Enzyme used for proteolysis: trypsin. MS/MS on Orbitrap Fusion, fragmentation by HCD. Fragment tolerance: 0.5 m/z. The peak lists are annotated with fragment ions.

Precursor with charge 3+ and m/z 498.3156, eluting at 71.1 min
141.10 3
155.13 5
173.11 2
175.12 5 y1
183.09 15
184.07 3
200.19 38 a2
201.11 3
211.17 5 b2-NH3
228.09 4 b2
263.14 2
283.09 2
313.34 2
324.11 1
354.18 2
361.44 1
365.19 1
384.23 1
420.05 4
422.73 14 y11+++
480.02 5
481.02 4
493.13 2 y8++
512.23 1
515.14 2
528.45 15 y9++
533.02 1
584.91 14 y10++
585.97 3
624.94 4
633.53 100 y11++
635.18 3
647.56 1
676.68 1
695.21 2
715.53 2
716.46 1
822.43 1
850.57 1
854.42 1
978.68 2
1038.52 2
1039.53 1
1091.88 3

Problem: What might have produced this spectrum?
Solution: NLPLALRSLVQLR
Assignment confidence: high, 99%

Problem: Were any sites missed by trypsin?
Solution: Uncut after R7; total 1.

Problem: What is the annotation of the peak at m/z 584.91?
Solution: Ion y10++ is the peak at m/z 584.91: the last 10 residues (LALRSLVQLR), charge 2+.

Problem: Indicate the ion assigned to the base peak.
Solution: Identity of m/z 633.53: y11++ - the last 11 residues (PLALRSLVQLR), charge 2+.